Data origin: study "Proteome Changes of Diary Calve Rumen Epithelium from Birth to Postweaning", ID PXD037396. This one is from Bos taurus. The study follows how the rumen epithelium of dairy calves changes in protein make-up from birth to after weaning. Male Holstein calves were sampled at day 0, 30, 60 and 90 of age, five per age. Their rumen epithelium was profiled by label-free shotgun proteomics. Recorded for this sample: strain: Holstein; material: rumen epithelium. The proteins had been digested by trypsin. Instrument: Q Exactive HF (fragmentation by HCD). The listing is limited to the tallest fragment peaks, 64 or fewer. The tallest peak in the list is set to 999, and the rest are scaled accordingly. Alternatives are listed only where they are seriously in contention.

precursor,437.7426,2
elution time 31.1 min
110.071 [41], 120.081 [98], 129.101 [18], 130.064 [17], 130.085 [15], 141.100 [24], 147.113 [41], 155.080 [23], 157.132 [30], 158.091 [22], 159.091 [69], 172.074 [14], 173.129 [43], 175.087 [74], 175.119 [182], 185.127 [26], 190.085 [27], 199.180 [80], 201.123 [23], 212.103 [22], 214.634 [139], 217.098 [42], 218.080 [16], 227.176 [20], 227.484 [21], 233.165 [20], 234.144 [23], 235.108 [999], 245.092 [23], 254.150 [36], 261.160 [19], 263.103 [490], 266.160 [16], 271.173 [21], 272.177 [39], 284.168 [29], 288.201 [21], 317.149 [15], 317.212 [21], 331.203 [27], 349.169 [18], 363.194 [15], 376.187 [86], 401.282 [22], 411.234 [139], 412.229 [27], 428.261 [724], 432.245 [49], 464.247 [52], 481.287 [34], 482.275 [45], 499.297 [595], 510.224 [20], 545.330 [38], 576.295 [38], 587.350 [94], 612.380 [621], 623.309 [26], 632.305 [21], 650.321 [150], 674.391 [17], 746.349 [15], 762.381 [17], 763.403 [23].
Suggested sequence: DFLAPGVR
Est. probability: 99%
Modifications: none | Elemental formula: C40H63N11O11 | Monoisotopic mass: 873.4709 Da | Error: -0.2 ppm | Explained intensity: 74% | Observed mass: 873.471 Da
Identified fragments:
110.071 [41] "none", 120.081 [98] "Imm-F", 129.101 [18] "none", 130.064 [17] "none", 130.085 [15] "none", 141.100 [24] "none", 147.113 [41] "none", 155.080 [23] "int. PG", 157.132 [30] "int. LA-CO", 158.091 [22] "y(1)-NH3", 159.091 [69] "none", 172.074 [14] "none", 173.129 [43] "none", 175.087 [74] "none", 175.119 [182] "y(1)", 185.127 [26] "int. LA", 190.085 [27] "none", 199.180 [80] "none", 201.123 [23] "none", 212.103 [22] "none", 214.634 [139] "y(4) 2+", 217.098 [42] "none", 218.080 [16] "none", 227.176 [20] "none", 227.484 [21] "none", 233.165 [20] "int. FL-CO", 234.144 [23] "none", 235.108 [999] "a(2)", 245.092 [23] "b(2)-H2O", 254.150 [36] "int. PGV", 261.160 [19] "int. FL", 263.103 [490] "b(2)", 266.160 [16] "none", 271.173 [21] "none", 272.177 [39] "none", 284.168 [29] "none", 288.201 [21] "none", 317.149 [15] "none", 317.212 [21] "none", 331.203 [27] "none", 349.169 [18] "none", 363.194 [15] "none", 376.187 [86] "b(3)", 401.282 [22] "none", 411.234 [139] "y(4)-NH3", 412.229 [27] "none", 428.261 [724] "y(4)", 432.245 [49] "none", 464.247 [52] "none", 481.287 [34] "none", 482.275 [45] "y(5)-NH3", 499.297 [595] "y(5)", 510.224 [20] "none", 545.330 [38] "none", 576.295 [38] "none", 587.350 [94] "none", 612.380 [621] "y(6)", 623.309 [26] "none", 632.305 [21] "none", 650.321 [150] "none", 674.391 [17] "none", 746.349 [15] "none", 762.381 [17] "none", 763.403 [23] "none".